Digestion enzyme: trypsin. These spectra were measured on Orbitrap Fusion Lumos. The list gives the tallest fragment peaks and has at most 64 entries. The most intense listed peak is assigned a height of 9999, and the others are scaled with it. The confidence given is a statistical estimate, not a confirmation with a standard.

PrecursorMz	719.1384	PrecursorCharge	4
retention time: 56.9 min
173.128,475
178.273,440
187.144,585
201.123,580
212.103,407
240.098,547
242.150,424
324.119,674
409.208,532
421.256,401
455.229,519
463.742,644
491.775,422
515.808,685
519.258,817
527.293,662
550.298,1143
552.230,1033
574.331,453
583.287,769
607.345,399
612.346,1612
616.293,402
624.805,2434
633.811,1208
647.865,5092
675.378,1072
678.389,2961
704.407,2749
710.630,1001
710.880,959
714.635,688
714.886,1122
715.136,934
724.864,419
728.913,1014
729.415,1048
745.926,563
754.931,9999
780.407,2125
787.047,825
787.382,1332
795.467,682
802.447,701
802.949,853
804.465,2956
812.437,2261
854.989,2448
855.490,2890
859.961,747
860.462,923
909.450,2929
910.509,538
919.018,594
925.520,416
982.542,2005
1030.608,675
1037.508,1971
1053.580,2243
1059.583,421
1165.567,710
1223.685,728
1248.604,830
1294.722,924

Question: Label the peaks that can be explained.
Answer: 574.331 [y(5)], 675.378 [y(6)], 812.437 [y(7)], 925.520 [y(8)], 982.542 [y(9)], 491.775 [y(9)++], 1053.580 [y(10)], 527.293 [y(10)++], 1223.685 [y(11)], 612.346 [y(11)++], 1294.722 [y(12)], 647.865 [y(12)++], 704.407 [y(13)++], 754.931 [y(14)++], 804.465 [y(15)++], 854.989 [y(16)++], 919.018 [y(17)++], 421.256 [b(4)], 550.298 [b(5)], 780.407 [b(7)], 909.450 [b(8)], 455.229 [b(8)++], 1037.508 [b(9)], 519.258 [b(9)++], 1165.567 [b(10)], 583.287 [b(10)++], 633.811 [b(11)++], 745.926 [y(14)-H2O++], 795.467 [y(15)-H2O++], 910.509 [y(17)-NH3++], 1248.604 [b(11)-H2O], 624.805 [b(11)-H2O++], 724.864 [b(13)-H2O++], 714.635 [parent-H2O++++], 714.886 [parent-NH3++++], 173.128 [int(TV-CO)], 201.123 [int(TV)], 242.150 [int(AK[+42.0106])], 715.136 [parent-NH3++++ isotope], 855.490 [y(16)++ isotope]

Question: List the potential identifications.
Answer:
  VAIHEVMEQQTVTIAK[+42.0106]AGIHTTLNAR (confidence 90%)

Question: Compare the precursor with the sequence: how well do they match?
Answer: Calculated m/z 719.1380 implies an error of +0.6 ppm.

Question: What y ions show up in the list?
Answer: y5, y6, y7, y8, y9, y10, y11, y12, y13, y14, y15, y16 and y17.

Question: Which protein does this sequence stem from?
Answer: DNA replication licensing factor MCM3 (MCM3, P24279), residues 484 to 509.